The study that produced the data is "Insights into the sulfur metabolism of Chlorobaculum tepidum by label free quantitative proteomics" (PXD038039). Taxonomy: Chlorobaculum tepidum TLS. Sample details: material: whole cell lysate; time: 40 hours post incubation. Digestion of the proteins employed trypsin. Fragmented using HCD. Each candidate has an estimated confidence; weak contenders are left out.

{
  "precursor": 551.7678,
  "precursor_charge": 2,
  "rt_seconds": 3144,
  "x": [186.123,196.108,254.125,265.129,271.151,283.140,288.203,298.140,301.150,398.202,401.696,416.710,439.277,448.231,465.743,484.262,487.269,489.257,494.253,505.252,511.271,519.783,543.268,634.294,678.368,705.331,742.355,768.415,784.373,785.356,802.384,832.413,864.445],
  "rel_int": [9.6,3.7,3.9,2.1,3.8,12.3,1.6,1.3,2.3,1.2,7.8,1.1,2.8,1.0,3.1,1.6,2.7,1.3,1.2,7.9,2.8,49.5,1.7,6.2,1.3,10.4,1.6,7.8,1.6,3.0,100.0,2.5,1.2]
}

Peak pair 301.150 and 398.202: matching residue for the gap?
The gap amounts to 97.052; the matching residue is proline (P) at residue mass 97.053.

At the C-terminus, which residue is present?
R = arginine.

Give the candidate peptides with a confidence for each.
1. DGKPAEGSWR, probability 0.99

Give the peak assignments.
448.231  y3
505.252  y4
634.294  y5
705.331  y6
802.384  y7
401.696  y7^2
465.743  y8^2
494.253  y9^2
301.150  b3
398.202  b4
784.373  y7-H2O
785.356  y7-NH3
283.140  b3-H2O
186.123  internal-GK
298.140  internal-PAE

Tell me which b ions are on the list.
b3 and b4.

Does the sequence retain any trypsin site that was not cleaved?
No, none.

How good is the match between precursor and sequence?
Calculated m/z: 551.7674; error: +0.7 ppm.

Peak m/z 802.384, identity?
For m/z 802.384, the assignment is y7: the last 7 residues (PAEGSWR), charge 1+.